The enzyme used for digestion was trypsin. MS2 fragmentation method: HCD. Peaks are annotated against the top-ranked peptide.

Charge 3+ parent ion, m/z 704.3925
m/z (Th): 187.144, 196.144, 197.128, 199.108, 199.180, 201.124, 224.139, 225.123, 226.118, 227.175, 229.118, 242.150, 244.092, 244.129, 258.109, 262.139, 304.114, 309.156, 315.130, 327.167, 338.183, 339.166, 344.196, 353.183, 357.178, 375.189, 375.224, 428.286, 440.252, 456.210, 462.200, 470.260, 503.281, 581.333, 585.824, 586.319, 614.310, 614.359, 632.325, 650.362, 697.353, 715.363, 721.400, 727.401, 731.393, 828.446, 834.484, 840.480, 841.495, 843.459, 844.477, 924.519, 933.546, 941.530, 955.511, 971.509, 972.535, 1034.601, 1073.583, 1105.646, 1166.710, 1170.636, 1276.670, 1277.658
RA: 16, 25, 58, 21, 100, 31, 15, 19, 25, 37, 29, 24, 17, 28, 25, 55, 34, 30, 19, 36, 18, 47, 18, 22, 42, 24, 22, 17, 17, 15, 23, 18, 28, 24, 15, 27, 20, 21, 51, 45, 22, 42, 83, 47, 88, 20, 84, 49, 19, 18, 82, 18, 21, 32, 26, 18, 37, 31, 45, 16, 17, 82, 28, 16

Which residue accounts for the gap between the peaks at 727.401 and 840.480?
The gap is 113.079, which matches leucine or isoleucine (L/I), residue mass 113.084.

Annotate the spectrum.
  262.139 y2
  375.224 y3
  503.281 y4
  632.325 y5
  731.393 y6
  844.477 y7
  972.535 y8
  1073.583 y9
  1170.636 y10
  585.824 y10 2+
  227.175 b2
  727.401 b6
  840.480 b7
  941.530 b8
  244.129 y2-H2O
  614.310 y5-H2O
  955.511 y8-NH3
  581.333 b5-H2O
  199.180 a2
  199.108 int. TP
  201.124 int. ID-CO
  229.118 int. ID
  242.150 int. QL
  258.109 int. EQ
  309.156 int. PTQ-H2O
  327.167 int. PTQ
  339.166 int. VEQ-H2O
  357.178 int. VEQ
  440.252 int. QLTP
  470.260 int. QIVE

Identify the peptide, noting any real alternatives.
LIDKEQLTPTQIVEQLDK - 0.99
Probably co-isolated: TSDVAGDGTTTATVLAQAIYR (3+), giving b3 304.114, y2 338.183, y5 650.362, y6 721.400, y7 834.484, y8 933.546, y9 1034.601